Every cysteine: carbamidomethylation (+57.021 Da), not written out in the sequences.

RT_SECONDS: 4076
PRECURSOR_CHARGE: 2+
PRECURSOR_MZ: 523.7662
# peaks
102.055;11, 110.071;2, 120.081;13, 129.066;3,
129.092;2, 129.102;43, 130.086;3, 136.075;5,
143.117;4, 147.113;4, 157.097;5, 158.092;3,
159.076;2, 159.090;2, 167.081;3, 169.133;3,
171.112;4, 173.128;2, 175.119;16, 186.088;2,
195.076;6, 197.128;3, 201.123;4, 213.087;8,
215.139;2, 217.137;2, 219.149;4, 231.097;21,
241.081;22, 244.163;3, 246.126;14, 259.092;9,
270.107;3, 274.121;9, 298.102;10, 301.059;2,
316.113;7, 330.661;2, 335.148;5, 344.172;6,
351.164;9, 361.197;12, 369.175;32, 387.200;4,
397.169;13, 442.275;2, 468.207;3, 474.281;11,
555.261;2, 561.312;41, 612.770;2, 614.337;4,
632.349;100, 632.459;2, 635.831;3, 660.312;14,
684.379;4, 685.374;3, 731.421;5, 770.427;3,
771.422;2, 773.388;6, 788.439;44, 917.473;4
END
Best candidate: EEGVASLWR [99%]
Mods: none | Molecular formula: C46H71N13O15 | Intensity explained: 69% | Cleavages seen: 8 of 8 | Stretches of unproven order: none
Interpreted peaks:
y5	632.349
y7	788.439
internal GV-CO	129.102
y4	561.312
b2-H2O	241.081
a2	231.097
y1	175.119
b4-H2O	397.169
y2	361.197
a1	102.055
y3	474.281
b3-H2O	298.102
b2	259.092
b3	316.113
y2-NH3	344.172
y6	731.421
internal GV	157.097
internal VA-CO	143.117
y5-H2O	614.337
internal SL	201.123
internal SLW	387.200
y8	917.473
internal VA	171.112
y1-NH3	158.092
b5-H2O	468.207
y7-H2O	770.427
internal SL-CO	173.128
internal AS	159.076
imm(W)	159.090

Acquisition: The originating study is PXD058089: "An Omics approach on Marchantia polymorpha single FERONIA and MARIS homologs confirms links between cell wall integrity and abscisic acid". The sample comes from Marchantia polymorpha. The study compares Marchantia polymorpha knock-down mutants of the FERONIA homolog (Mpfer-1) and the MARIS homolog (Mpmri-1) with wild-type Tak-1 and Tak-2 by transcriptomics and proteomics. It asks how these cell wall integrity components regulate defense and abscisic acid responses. Experimental condition: run type: fraction series; material: thallus with rhizoids; pooled conditions: Tak-1, Tak-2, Mpfer-1, Mpmri-1; extract: strong cation exchange fractionation; fraction: SCX fraction 7. For digestion, trypsin was used. Instrument = Q Exactive Plus; fragmentation = HCD.